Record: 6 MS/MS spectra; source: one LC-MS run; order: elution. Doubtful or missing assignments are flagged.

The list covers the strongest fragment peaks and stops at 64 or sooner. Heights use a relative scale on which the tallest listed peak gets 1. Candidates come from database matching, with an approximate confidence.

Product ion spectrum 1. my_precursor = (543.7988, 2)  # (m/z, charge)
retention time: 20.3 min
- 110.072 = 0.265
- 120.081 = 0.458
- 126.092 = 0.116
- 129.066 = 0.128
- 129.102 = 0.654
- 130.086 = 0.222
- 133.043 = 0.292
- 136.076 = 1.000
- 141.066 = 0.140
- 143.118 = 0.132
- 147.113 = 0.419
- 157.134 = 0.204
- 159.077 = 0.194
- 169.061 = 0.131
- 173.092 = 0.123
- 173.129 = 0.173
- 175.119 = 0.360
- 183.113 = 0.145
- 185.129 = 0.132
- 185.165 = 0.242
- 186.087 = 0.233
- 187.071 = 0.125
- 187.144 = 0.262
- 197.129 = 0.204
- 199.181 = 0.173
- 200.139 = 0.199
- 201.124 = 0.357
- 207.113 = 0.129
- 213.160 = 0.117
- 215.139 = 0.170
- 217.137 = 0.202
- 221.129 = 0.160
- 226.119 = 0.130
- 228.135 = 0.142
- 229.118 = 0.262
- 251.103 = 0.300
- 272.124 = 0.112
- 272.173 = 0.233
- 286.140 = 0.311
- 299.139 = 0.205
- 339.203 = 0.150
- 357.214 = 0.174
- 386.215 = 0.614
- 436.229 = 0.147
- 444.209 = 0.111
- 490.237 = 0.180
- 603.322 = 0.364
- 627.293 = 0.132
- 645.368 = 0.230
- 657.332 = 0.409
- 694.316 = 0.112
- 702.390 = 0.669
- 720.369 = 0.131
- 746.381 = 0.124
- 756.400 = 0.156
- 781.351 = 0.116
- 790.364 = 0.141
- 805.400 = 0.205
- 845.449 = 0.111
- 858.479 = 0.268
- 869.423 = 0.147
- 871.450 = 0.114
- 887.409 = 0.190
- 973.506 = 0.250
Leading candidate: IDGVVINSNR (95%)
Neutral mass: 1085.583 Da
Peak assignments:
* 175.119 = y1
* 490.237 = y4
* 603.322 = y5
* 702.390 = y6
* 858.479 = y8
* 973.506 = y9
* 229.118 = b2
* 286.140 = b3
* 201.124 = a2
* 272.124 = int. DGV

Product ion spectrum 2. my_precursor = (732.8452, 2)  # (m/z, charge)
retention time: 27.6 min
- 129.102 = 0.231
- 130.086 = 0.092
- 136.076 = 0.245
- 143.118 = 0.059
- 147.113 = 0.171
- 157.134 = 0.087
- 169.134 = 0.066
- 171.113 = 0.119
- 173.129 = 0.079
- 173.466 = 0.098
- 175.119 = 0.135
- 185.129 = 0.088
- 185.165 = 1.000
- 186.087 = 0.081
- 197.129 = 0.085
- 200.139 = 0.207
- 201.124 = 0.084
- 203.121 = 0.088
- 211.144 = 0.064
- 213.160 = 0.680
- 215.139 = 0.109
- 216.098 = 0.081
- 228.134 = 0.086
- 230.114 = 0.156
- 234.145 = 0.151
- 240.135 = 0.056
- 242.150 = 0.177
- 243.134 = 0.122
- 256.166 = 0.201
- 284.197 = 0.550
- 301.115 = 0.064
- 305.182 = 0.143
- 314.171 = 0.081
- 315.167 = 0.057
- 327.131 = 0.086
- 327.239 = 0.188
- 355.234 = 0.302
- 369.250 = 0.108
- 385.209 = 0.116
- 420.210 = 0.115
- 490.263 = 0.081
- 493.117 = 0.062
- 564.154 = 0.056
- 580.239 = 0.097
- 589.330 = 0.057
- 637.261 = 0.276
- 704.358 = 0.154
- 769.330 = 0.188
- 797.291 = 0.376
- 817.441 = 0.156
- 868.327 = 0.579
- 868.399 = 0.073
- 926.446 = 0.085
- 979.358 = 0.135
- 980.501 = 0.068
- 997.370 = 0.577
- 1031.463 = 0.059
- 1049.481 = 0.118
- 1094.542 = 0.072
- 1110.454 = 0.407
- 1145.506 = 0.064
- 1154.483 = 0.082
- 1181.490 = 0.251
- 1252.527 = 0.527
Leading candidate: not identified
Neutral mass: 1463.676 Da

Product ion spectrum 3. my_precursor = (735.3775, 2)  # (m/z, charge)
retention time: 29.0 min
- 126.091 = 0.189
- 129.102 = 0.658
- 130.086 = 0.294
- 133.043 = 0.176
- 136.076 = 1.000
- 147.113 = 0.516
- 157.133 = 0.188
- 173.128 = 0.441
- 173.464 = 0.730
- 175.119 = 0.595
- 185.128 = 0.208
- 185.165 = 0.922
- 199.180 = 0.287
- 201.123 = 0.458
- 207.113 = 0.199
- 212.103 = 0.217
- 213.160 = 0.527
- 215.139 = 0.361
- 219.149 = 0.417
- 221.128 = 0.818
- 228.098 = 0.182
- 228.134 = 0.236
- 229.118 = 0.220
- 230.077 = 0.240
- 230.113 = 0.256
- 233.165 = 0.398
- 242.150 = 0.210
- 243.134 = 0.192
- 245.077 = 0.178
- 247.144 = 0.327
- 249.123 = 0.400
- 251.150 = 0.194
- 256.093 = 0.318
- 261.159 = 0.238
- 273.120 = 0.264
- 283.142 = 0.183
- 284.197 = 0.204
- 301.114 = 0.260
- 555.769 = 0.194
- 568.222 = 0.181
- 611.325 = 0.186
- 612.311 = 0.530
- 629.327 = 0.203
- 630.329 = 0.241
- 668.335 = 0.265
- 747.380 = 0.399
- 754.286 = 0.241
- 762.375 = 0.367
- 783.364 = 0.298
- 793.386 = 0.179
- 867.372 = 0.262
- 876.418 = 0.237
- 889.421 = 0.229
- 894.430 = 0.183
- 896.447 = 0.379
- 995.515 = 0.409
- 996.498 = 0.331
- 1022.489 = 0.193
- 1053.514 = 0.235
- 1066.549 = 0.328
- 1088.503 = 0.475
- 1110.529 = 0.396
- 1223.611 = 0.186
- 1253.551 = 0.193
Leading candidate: FVIGGPHGDSGLTGR (85%) or none of these (15%)
Neutral mass: 1468.740 Da
Peak assignments:
* 175.119 = y1
* 762.375 = y8
* 1053.514 = y11
* 1110.529 = y12
* 555.769 = y12(2+)
* 1223.611 = y13
* 612.311 = y13(2+)
* 247.144 = b2
* 219.149 = a2

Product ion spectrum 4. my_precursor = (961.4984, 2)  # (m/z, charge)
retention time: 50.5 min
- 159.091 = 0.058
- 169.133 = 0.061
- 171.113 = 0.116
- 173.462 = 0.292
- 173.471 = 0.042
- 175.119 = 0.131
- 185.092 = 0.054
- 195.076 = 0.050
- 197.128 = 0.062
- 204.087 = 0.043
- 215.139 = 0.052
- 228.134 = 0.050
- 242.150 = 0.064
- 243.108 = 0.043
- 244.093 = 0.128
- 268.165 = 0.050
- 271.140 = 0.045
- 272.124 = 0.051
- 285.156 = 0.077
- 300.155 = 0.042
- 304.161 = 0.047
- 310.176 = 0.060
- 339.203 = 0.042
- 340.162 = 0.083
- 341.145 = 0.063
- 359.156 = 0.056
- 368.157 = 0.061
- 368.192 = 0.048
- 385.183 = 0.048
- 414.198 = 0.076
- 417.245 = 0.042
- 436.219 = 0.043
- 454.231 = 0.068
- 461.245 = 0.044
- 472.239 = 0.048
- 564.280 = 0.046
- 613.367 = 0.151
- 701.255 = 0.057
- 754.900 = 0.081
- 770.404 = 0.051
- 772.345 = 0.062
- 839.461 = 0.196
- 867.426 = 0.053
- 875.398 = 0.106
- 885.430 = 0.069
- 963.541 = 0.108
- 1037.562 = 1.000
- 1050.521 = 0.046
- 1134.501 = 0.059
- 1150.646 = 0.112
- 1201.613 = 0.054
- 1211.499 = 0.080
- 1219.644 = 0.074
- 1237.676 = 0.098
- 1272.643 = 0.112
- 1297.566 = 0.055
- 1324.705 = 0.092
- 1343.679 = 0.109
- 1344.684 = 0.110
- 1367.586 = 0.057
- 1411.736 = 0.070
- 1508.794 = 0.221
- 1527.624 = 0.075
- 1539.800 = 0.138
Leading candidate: unassigned
Neutral mass: 1920.982 Da

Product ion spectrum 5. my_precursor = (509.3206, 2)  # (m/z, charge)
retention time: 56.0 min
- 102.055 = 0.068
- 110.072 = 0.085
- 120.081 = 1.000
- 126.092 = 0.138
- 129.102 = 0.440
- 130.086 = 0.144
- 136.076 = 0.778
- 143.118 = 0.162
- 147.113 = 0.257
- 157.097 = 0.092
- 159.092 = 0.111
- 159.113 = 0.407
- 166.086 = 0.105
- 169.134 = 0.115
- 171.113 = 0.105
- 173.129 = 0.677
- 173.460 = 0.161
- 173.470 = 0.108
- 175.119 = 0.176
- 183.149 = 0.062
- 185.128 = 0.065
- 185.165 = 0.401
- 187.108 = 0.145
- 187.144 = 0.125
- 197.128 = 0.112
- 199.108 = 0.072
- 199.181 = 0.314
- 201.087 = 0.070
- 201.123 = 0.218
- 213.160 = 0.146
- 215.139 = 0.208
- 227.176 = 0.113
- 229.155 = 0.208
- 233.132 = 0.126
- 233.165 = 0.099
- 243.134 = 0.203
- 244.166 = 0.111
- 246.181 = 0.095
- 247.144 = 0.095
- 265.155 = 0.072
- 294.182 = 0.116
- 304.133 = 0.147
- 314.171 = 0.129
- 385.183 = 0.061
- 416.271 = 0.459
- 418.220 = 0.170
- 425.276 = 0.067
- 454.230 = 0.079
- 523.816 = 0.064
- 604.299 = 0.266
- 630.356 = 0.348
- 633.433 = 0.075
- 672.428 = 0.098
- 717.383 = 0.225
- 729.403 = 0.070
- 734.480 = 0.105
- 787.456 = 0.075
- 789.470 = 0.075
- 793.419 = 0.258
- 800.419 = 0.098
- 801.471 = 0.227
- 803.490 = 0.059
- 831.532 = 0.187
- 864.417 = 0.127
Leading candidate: SVPTLIIFK (80%) or none of these (20%)
Neutral mass: 1016.627 Da
Peak assignments:
* 147.113 = y1
* 294.182 = y2
* 633.433 = y5
* 734.480 = y6
* 831.532 = y7
* 416.271 = y7(2+)
* 187.108 = b2
* 129.102 = y1-18
* 130.086 = y1-17
* 159.113 = a2
* 425.276 = int. PTLI
* 120.081 = Imm-F

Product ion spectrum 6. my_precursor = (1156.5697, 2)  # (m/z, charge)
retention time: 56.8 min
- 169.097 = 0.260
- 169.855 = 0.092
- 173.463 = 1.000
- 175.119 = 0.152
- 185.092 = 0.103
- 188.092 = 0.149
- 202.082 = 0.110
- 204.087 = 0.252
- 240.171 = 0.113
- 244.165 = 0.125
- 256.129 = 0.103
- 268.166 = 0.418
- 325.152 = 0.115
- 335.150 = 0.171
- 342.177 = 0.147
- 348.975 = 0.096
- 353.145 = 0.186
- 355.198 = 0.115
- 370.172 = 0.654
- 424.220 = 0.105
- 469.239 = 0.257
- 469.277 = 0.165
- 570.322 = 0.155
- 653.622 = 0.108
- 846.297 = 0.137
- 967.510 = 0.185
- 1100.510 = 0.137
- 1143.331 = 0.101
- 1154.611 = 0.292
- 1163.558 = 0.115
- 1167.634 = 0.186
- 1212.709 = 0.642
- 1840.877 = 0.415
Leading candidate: unassigned
Neutral mass: 2311.125 Da

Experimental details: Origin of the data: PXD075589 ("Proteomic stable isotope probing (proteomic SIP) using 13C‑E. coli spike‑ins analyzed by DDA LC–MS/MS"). Digestion protease: trypsin. Fragmentation was carried out by HCD, with Orbitrap Fusion as the instrument.